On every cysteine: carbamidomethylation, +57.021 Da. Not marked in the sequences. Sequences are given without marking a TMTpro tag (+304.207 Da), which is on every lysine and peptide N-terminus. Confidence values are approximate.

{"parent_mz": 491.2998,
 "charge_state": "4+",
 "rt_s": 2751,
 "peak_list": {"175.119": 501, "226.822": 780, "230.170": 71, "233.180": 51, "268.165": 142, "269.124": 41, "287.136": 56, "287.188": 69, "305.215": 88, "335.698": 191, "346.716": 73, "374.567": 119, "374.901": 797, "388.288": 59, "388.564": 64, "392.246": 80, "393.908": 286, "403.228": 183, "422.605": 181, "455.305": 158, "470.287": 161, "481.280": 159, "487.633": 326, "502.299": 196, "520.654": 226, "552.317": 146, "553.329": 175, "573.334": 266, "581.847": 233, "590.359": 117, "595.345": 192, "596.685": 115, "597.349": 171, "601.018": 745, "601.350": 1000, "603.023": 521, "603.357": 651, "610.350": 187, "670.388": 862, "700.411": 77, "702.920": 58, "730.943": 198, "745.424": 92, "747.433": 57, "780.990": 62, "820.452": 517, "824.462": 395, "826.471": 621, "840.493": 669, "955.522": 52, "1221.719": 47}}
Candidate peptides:
- RNKDGIPAVVER | secure
PTMs: only the fixed ones; Elemental formula: C73[13C]14H150N22[15N]4O24; Monoisotopic mass: 1961.1667 Da; Matched intensity: 43%; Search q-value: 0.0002; Observed mass: 1961.170 Da; Order taken from the database: R1-K3, V10-E11
Interpreted peaks: 175.119 y1, 268.165 internal GIP, 287.136 y2-NH3, 305.215 tag ion, 335.698 y6^2, 374.901 b4^3, 393.908 b5^3, 403.228 y3, 487.633 b8^3, 502.299 y4, 520.654 b9^3, 553.329 b4-NH3^2, 573.334 y5, 581.847 b5-NH3^2, 590.359 b5^2, 596.685 b11^3, 670.388 y6, 730.943 b8^2, 840.493 y8, 955.522 y9

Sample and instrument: Digested with trypsin. Measurements were performed with Orbitrap Fusion Lumos as the instrument.